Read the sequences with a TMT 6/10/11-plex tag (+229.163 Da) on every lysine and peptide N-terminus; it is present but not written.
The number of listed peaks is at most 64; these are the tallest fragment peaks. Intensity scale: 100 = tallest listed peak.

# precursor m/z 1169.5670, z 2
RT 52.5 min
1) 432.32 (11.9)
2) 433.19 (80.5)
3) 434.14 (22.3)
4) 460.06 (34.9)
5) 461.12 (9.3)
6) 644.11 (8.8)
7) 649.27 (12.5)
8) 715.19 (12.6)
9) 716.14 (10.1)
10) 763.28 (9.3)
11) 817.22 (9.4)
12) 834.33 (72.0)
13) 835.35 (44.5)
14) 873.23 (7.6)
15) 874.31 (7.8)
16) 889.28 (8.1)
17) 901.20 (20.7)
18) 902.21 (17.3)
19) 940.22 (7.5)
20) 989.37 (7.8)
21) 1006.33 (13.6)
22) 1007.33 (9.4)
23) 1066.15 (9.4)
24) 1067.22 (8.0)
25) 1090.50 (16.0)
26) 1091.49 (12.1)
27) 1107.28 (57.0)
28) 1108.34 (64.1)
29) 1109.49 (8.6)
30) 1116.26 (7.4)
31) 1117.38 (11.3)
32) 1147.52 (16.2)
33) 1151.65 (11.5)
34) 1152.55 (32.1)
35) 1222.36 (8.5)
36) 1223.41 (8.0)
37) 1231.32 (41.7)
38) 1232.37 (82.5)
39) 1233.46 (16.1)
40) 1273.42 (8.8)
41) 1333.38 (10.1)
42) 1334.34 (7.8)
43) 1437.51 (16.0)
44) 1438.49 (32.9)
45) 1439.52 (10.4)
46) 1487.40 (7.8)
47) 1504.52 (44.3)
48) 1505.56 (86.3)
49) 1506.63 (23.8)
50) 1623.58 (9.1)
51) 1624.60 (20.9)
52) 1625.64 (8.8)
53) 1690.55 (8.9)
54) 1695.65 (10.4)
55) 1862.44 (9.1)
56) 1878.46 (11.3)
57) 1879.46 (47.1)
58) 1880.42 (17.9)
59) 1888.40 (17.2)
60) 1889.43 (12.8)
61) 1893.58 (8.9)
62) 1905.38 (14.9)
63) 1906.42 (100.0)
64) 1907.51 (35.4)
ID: TEPSAWSQDTGDANTN(deam)GK, 98%
Mods: deamidation on N16; Elemental formula: C92[13C]8H154N24[15N]2O38; Calculated monoisotopic mass: 2337.1126 Da; Mass error: +2.9 ppm; Explained intensity: 43%; Cleavages seen: 11 of 17; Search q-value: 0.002; Taxon: Homo sapiens; Precursor neutral mass: 2337.119 Da; Residues whose order the peaks leave open: T1-E2, P3-S4, S7-Q8, G11-D12, T15-N16, G17-K18
What each peak is:
1) 432.32 (11.9) [none]
2) 433.19 (80.5) [y2+]
3) 434.14 (22.3) [y2+ iso1]
4) 460.06 (34.9) [b2+]
5) 461.12 (9.3) [b2+ iso1]
6) 644.11 (8.8) [b4+]
7) 649.27 (12.5) [y4+]
8) 715.19 (12.6) [b5+]
9) 716.14 (10.1) [none]
10) 763.28 (9.3) [y5+]
11) 817.22 (9.4) [y6-NH3+]
12) 834.33 (72.0) [y6+]
13) 835.35 (44.5) [y6+ iso1]
14) 873.23 (7.6) [a6+]
15) 874.31 (7.8) [none]
16) 889.28 (8.1) [none]
17) 901.20 (20.7) [b6+]
18) 902.21 (17.3) [none]
19) 940.22 (7.5) [y16++]
20) 989.37 (7.8) [y8-NH3+]
21) 1006.33 (13.6) [y8+]
22) 1007.33 (9.4) [y8+ iso1]
23) 1066.15 (9.4) [none]
24) 1067.22 (8.0) [none]
25) 1090.50 (16.0) [none]
26) 1091.49 (12.1) [none]
27) 1107.28 (57.0) [y9+]
28) 1108.34 (64.1) [none]
29) 1109.49 (8.6) [none]
30) 1116.26 (7.4) [b8+]
31) 1117.38 (11.3) [none]
32) 1147.52 (16.2) [none]
33) 1151.65 (11.5) [none]
34) 1152.55 (32.1) [none]
35) 1222.36 (8.5) [y10+]
36) 1223.41 (8.0) [y10+ iso1]
37) 1231.32 (41.7) [b9+]
38) 1232.37 (82.5) [none]
39) 1233.46 (16.1) [none]
40) 1273.42 (8.8) [none]
41) 1333.38 (10.1) [y11-NH3+]
42) 1334.34 (7.8) [y11-NH3+ iso1]
43) 1437.51 (16.0) [y12+]
44) 1438.49 (32.9) [none]
45) 1439.52 (10.4) [none]
46) 1487.40 (7.8) [b12-NH3+]
47) 1504.52 (44.3) [b12+]
48) 1505.56 (86.3) [none]
49) 1506.63 (23.8) [none]
50) 1623.58 (9.1) [y13+]
51) 1624.60 (20.9) [none]
52) 1625.64 (8.8) [none]
53) 1690.55 (8.9) [none]
54) 1695.65 (10.4) [none]
55) 1862.44 (9.1) [none]
56) 1878.46 (11.3) [y16+]
57) 1879.46 (47.1) [none]
58) 1880.42 (17.9) [none]
59) 1888.40 (17.2) [none]
60) 1889.43 (12.8) [none]
61) 1893.58 (8.9) [none]
62) 1905.38 (14.9) [none]
63) 1906.42 (100.0) [none]
64) 1907.51 (35.4) [none]

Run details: Species of origin: Homo sapiens. Conditions of this sample: strain: WM3918; material: melanoma cells; genotype: CRKL overexpression; extract: anti-V5 immunoprecipitation; multiplexed groups: V5-tagged CRKL bait (6 replicates) and untagged CRKL control (5 replicates). Enzymatic digestion was performed using trypsin. Acquisition: CID on Orbitrap Fusion Lumos. MS2 resolution: low (0.5 m/z tolerance).